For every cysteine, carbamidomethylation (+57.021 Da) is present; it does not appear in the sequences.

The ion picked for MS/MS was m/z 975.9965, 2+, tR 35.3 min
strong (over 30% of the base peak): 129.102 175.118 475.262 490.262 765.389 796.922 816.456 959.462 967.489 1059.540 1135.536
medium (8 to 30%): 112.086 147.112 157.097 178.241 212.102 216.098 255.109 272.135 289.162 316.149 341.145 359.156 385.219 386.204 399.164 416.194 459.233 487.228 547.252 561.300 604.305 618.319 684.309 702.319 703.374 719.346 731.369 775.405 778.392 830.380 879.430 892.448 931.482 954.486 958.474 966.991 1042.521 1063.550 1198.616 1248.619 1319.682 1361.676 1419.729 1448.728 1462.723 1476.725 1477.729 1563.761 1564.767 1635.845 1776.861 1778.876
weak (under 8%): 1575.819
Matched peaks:
175.118 y(1) +R
289.162 y(2) +N
475.262 y(4) +SV
604.305 y(5) +E
703.374 y(6) +V
816.456 y(7) +L
931.482 y(8) +D
1059.540 y(9) +Q
796.922 y(13) 2+
157.097 b(2) +GV
359.156 b(4) +SD
892.448 b(8)
1135.536 b(10) +QD
1248.619 b(11) +L
1476.725 b(13) +VE
1563.761 b(14) +S
1776.861 b(16) +VN
272.135 y(2)-NH3
1042.521 y(9)-NH3
1198.616 y(10)-NH3
1361.676 y(11)-NH3
1462.723 y(12)-NH3
731.369 y(12)-H2O 2+
1575.819 y(13)-NH3
341.145 b(4)-H2O
129.102 a(2)
1448.728 a(13)
966.991 precursor-H2O 2+
967.489 precursor-NH3 2+
316.149 internal-SDI
112.086 R-NH3 immonium
1477.729 b(13) isotope
1564.767 b(14) isotope
Potential peptides:
1. GVSDITYRQDLVESVNR (confidence 0.99)
Modified residues: none
Chemical formula: C82H135N25O30
Theoretical neutral mass: 1949.9807 Da
Explained intensity: 66%
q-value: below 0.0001
Residues whose order the peaks leave open: G1-V2, S3-D4, I5-R8

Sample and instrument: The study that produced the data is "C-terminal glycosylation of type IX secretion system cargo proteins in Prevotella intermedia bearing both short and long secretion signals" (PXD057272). The sample was sourced from Prevotella intermedia ATCC 25611 = DSM 20706. Experimental condition: strain: ATCC 25611; medium: brain-heart infusion and tryptic soy broth with hemin, vitamin K and cysteine; time: 24 h growth. The sample was digested using trypsin. The instrument used was Orbitrap Fusion Lumos.